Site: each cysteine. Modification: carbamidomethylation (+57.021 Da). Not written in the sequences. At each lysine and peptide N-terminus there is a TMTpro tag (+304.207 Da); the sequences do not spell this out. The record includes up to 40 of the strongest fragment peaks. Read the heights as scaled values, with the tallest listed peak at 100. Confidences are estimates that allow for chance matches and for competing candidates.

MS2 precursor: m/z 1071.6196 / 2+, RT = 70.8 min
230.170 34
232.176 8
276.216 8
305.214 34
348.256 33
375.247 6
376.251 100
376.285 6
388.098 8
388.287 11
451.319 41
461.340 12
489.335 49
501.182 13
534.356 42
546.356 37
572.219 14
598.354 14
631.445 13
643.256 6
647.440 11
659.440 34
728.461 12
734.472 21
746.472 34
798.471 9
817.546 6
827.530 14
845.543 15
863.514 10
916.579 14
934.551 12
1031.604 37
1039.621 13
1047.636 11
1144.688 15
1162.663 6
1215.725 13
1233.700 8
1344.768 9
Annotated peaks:
m/z 305.21: cleaved tag
m/z 348.26: a_1+
m/z 376.25: b_1+
m/z 451.32: y_1+
m/z 461.34: a_2+
m/z 489.34: b_2+
m/z 534.36: y_2-CH4SO+
m/z 546.36: b_3+
m/z 598.35: y_2+
m/z 631.45: a_4+
m/z 647.44: y_3-CH4SO+
m/z 659.44: b_4+
m/z 728.46: b_5-H2O+
m/z 734.47: y_4-CH4SO+
m/z 746.47: b_5+
m/z 798.47: y_4+
m/z 817.55: a_6+
m/z 827.53: b_6-H2O+
m/z 845.54: b_6+
m/z 863.51: y_5-CH4SO+
m/z 916.58: b_7+
m/z 934.55: y_6-CH4SO+
m/z 1031.60: b_8+
m/z 1039.62: parent-CH4SO++
m/z 1047.64: y_7-CH4SO+
m/z 1144.69: b_9+
m/z 1162.66: y_8-CH4SO+
m/z 1215.73: b_10+
m/z 1233.70: y_9-CH4SO+
m/z 1344.77: b_11+
Suggested sequence: AIGLSVADLAESIM[+15.9949]K (prob. 99%)
Chemical formula: C82[13C]14H166N18[15N]4O29S
Bonds covered: 13 of 14
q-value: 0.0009
Protein match: L-lactate dehydrogenase A chain (LDHA, P00338)
Taxon: Homo sapiens
Cleavage: one end was not made by the enzyme

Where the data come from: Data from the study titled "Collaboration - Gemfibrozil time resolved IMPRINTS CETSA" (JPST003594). Sample source (organism): Homo sapiens. Recorded for this sample: strain: PC3; fraction: 18. Protein cleavage by trypsin. How were the spectra acquired? On Q Exactive, using HCD.